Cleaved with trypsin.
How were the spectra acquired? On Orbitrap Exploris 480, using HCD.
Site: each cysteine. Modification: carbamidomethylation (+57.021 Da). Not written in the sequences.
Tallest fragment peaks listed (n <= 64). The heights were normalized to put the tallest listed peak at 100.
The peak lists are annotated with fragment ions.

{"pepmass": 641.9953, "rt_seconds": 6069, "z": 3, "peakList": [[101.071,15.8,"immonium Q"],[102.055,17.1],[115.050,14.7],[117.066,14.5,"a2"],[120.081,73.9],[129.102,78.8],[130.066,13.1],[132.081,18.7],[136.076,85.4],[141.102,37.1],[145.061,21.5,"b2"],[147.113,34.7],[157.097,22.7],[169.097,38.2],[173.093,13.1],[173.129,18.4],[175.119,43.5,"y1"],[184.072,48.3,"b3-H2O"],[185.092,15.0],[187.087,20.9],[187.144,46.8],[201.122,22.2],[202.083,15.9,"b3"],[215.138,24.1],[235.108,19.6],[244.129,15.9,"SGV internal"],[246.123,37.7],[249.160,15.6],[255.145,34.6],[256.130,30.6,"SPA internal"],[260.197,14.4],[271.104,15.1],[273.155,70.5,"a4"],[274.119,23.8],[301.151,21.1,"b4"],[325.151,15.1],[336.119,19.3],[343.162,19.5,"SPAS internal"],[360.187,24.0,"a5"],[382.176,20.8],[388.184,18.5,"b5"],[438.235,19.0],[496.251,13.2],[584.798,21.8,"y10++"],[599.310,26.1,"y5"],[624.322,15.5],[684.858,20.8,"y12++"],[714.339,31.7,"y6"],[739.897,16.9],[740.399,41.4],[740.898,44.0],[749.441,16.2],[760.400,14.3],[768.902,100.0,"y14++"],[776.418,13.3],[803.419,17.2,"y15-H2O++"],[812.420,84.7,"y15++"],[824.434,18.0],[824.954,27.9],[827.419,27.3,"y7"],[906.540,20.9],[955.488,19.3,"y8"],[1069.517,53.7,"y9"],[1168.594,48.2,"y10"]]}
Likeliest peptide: GSGVSPASIVNQIDHMGVR
Probability correct: 99%
Monoisotopic mass: 1922.9632 Da; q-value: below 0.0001